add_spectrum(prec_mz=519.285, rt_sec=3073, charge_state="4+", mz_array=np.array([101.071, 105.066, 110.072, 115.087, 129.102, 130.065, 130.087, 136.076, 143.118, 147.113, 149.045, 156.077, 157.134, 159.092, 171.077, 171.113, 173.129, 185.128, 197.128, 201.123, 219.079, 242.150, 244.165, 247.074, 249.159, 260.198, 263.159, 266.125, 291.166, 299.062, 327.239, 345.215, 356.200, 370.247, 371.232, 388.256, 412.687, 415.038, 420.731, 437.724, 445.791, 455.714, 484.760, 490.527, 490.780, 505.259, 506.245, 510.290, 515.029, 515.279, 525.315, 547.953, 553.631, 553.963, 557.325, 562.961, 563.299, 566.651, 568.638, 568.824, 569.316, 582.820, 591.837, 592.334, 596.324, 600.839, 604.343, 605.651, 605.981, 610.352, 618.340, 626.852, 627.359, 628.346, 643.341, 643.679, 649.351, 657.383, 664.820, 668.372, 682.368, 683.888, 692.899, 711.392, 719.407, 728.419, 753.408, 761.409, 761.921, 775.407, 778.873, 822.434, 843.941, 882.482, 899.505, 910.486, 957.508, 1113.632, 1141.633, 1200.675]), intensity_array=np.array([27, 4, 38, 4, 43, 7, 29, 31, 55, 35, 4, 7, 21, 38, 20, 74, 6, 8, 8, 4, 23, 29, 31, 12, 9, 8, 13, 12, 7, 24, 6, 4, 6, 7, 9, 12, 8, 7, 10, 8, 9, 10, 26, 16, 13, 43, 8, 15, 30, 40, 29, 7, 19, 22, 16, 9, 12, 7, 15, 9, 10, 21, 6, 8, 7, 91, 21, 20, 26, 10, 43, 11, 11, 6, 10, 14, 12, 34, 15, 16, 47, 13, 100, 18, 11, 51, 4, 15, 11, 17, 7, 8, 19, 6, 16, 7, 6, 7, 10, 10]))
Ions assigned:
| m/z | ion |
|---|---|
| 147.113 | y1 +K |
| 260.198 | y2 +L |
| 388.256 | y3 +Q |
| 525.315 | y4 +H |
| 263.159 | y4^2+ |
| 711.392 | y5 +W |
| 356.200 | y5^2+ |
| 910.486 | y7 +AQ |
| 490.527 | y16^4+ |
| 247.074 | b2 +DM |
| 420.731 | b7^2+ |
| 484.760 | b8^2+ +Q |
| 582.820 | b10^2+ +PV |
| 618.340 | b11^2+ +A |
| 682.368 | b12^2+ +Q |
| 775.407 | b13^2+ +W |
| 843.941 | b14^2+ +H |
| 562.961 | b14^3+ |
| 605.651 | b15^3+ +Q |
| 643.341 | b16^3+ +L |
| 129.102 | y1-H2O |
| 130.087 | y1-NH3 |
| 370.247 | y3-H2O |
| 371.232 | y3-NH3 |
| 822.434 | b7-H2O |
| 219.079 | a2 |
| 515.029 | precursor-NH3^4+ |
| 101.071 | immonium Q |
| 110.072 | immonium H |
| 159.092 | immonium W |
| 490.780 | y16^4+ isotope |
| 515.279 | precursor-NH3^4+ isotope |
| 563.299 | b14^3+ isotope |
| 605.981 | b15^3+ isotope |
| 643.679 | b16^3+ isotope |
Call: DMIARPRQPVAQWHQLK (very high, 99%)
PTMs: none
Calculated mass: 2073.1054 Da
Intensity explained: 40%
Backbone bonds with an ion: 11 of 16
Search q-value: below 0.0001
Protein match: Synaptotagmin-7 (Syt7, Q9R0N7)
Protein positions: 386-402
Protein's organism: Mus musculus
Probable second peptide in the scan: VAAISTIVNRGQTPK, charge 3, m/z 518.97; its peaks: b2 171.113, b3 242.150, y2 244.165, y3 345.215, y8 899.505, y10 1113.632, y11 1200.675

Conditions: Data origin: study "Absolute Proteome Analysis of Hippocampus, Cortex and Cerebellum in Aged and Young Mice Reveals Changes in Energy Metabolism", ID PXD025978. The sample under study is from Mus musculus. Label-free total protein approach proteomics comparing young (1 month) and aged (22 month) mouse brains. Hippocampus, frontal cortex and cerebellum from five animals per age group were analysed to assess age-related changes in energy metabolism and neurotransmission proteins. The sample: strain: C57BL/10J; extract: SDS lysate, MED FASP LysC and trypsin digest. The digestion used trypsin. The peptide ions were fragmented by HCD; the mass spectrometer was Q Exactive HF.